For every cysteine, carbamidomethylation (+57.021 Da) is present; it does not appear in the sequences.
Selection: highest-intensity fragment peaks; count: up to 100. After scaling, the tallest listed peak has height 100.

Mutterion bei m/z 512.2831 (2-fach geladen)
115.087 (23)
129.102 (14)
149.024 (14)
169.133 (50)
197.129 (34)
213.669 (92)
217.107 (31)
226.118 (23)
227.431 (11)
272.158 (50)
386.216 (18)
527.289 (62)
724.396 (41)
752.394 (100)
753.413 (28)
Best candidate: RGELAPQPVG - 0.60
Measured neutral mass: 1022.552 Da
Peak assignments: 272.158 y3, 527.289 b5, 752.394 b7

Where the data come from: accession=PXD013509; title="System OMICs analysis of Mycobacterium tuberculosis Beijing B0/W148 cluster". Sample origin: Mycobacterium tuberculosis. Sample details: material: cells; medium: Middlebrook 7H9 with OADC; extract: whole-cell lysate, in-gel trypsin digest. enzyme=trypsin. Recorded on Q Exactive.